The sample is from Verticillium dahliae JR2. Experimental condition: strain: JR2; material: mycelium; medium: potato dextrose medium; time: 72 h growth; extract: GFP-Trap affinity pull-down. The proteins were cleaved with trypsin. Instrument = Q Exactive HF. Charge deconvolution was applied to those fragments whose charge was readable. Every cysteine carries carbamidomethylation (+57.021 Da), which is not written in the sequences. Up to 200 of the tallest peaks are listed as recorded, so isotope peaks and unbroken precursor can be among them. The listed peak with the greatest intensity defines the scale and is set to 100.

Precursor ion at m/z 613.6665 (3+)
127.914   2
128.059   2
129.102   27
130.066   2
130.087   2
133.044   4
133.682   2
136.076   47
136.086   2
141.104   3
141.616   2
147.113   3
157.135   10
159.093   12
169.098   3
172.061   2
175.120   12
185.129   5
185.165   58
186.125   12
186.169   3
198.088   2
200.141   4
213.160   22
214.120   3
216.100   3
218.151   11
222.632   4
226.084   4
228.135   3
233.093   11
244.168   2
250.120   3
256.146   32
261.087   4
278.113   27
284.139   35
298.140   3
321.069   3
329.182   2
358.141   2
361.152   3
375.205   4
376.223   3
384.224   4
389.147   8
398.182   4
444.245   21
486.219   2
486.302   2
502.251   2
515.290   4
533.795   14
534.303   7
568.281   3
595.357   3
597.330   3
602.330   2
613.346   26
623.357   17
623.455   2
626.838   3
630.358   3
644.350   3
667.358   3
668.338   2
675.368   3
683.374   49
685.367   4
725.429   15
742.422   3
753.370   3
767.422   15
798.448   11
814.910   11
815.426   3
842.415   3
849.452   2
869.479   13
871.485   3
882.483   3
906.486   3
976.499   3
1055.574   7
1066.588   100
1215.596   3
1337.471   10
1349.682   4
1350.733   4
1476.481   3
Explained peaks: y(1) (147.113), y(2) (218.151), y(4) (444.245), y(5) (515.290), y(7) (683.374), y(11) (1066.588), y(11)²⁺ (533.795), y(12)²⁺ (626.838), y(13)²⁺ (675.368), b(2) (213.160), b(3) (376.223), y(1)-H2O (129.102), y(1)-NH3 (130.087), y(2)-H2O (200.141), y(3)-H2O (329.182), a(2) (185.165), int(PA-CO) (141.104), int(PA) (169.098), int(YN-CO) (250.120), int(PW-CO) (256.146), int(YN) (278.113), int(PW) (284.139), int(APE) (298.140), int(PSAK) (384.224), int(NPW) (398.182), int(PWPSAK) (667.358), Y immonium (136.076), W immonium (159.093), a(2) isotope (186.169)
Possible sequences:
- LVYNPWPSAKPAAPEAK (0.99)
Elemental formula: C87H131N21O23; Error: +2.7 ppm; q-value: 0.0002; From protein: threonine--tRNA ligase (BJF96_g10017, A0A2J8FLJ8); Residues: 781-797; Species: Verticillium dahliae; Neutral mass: 1837.978 Da; Residues the ladder does not order: L1-V2, P7-K10, P11-A12, P14-E15